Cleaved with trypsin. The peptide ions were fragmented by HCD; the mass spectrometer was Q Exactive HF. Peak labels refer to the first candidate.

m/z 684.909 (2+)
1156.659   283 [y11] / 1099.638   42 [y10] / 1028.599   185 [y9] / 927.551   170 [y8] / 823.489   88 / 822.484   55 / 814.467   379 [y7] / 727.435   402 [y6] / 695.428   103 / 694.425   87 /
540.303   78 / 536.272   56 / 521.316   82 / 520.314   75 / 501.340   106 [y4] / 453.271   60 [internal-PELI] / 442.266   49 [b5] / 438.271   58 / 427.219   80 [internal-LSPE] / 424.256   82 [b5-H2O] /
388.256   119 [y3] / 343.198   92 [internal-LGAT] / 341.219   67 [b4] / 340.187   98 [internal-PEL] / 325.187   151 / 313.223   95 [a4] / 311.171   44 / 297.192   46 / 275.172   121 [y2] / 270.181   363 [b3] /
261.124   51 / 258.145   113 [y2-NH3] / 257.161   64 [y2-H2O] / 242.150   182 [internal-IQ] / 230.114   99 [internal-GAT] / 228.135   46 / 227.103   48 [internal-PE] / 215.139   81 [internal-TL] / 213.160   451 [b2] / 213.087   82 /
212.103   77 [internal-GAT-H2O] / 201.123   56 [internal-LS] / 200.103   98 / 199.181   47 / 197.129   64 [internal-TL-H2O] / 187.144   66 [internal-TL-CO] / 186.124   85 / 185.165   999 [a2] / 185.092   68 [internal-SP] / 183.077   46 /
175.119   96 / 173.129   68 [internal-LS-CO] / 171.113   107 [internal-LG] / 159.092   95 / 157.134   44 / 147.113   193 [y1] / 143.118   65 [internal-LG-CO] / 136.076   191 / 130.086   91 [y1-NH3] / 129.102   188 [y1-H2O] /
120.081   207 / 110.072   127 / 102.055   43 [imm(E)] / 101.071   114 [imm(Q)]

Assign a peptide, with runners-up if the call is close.
VLGATLSPELIQK
How sure: 0.99
Alternatives: nothing close

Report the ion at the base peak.
For m/z 185.165, the assignment is a2: the first 2 residues (VL), charge 1+, minus CO.